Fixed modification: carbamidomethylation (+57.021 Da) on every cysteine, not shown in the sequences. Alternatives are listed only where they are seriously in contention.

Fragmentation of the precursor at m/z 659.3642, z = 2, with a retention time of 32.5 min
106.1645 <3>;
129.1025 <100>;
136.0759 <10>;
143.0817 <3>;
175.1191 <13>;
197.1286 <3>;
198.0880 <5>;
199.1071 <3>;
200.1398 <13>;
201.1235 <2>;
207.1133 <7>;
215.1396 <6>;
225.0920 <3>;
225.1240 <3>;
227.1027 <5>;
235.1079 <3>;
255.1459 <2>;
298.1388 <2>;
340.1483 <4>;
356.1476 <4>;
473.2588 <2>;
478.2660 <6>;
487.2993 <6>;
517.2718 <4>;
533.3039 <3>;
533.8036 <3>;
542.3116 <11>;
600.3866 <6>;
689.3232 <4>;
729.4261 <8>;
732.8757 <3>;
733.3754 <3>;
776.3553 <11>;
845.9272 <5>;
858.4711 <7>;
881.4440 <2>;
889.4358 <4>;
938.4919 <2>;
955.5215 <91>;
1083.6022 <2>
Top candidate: YAKPEEIAAAVR (99%)
Modifications: none
Formula: C59H96N16O18
Error: +3.8 ppm
Backbone bonds with an ion: 7 of 11
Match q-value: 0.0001
Protein's organism: Streptomyces peucetius
Residues the ladder does not order: Y1-A2, A8-V11
Identified fragments:
106.1645 <3> ?;
129.1025 <100> ?;
136.0759 <10> imm Y;
143.0817 <3> int. AA;
175.1191 <13> y1;
197.1286 <3> ?;
198.0880 <5> ?;
199.1071 <3> int. PE-28;
200.1398 <13> int. AK;
201.1235 <2> ?;
207.1133 <7> a2;
215.1396 <6> ?;
225.0920 <3> ?;
225.1240 <3> ?;
227.1027 <5> int. PE;
235.1079 <3> b2;
255.1459 <2> ?;
298.1388 <2> ?;
340.1483 <4> ?;
356.1476 <4> int. PEE;
473.2588 <2> ?;
478.2660 <6> y9^2;
487.2993 <6> y5;
517.2718 <4> ?;
533.3039 <3> y10-18^2;
533.8036 <3> y10-17^2;
542.3116 <11> y10^2;
600.3866 <6> y6;
689.3232 <4> ?;
729.4261 <8> y7;
732.8757 <3> ?;
733.3754 <3> ?;
776.3553 <11> ?;
845.9272 <5> ?;
858.4711 <7> y8;
881.4440 <2> ?;
889.4358 <4> ?;
938.4919 <2> y9-17;
955.5215 <91> y9;
1083.6022 <2> ?

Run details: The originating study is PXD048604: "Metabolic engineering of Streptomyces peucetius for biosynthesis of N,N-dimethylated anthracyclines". Organism: Streptomyces peucetius subsp. caesius. The protein sample was treated with trypsin for digestion. Peptides were fragmented with HCD and the spectra were recorded on Q Exactive HF.